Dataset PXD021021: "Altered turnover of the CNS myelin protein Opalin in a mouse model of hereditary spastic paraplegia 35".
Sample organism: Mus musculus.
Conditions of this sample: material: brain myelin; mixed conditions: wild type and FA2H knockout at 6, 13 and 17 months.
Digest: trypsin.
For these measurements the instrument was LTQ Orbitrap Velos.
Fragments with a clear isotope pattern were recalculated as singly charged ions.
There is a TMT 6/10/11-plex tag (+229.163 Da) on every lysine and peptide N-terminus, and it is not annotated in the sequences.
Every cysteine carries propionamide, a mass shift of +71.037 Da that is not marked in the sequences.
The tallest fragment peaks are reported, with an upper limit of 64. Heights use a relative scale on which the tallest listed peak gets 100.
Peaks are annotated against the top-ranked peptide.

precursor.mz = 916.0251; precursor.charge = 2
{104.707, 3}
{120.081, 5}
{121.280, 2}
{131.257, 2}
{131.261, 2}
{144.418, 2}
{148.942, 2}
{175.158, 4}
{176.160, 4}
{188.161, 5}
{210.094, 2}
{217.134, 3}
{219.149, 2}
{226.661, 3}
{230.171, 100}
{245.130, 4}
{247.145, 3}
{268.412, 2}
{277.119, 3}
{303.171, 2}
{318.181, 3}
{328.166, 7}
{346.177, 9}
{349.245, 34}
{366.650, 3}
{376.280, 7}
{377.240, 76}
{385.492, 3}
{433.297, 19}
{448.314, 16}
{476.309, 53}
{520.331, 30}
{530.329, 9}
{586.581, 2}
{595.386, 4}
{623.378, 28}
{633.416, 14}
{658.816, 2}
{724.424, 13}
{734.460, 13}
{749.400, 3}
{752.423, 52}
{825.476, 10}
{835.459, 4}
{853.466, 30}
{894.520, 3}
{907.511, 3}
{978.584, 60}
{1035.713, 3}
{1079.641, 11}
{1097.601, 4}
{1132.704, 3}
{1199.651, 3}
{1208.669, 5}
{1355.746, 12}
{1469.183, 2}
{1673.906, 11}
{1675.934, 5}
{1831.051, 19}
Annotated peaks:
Imm-F: 120.081
int(PF-CO): 217.134
int(VF-CO): 219.149
tag ion: 230.171
int(PF): 245.130
int(VF): 247.145
int(FE): 277.119
int(TPF-H2O): 328.166
int(TPF): 346.177
a1+: 349.245
y1+: 376.280
b1+: 377.240
y2+: 433.297
a2+: 448.314
b2+: 476.309
y3+: 520.331
a3+: 595.386
b3+: 623.378
y4+: 633.416
a4+: 724.424
y5+: 734.460
b4+: 752.423
a5+: 825.476
b5-H2O+: 835.459
b5+: 853.466
precursor-NH3++: 907.511
y7+: 978.584
y8+: 1079.641
b7+: 1097.601
y9+: 1208.669
y10+: 1355.746
precursor+: 1831.051
Leading candidate: FVFETPFTLSGK
Match probability: 0.99
Modified residues: only the fixed ones; Chemical formula: C83[13C]8H137N15[15N]2O22; Monoisotopic mass: 1830.0333 Da; Precursor error: +1.3 ppm; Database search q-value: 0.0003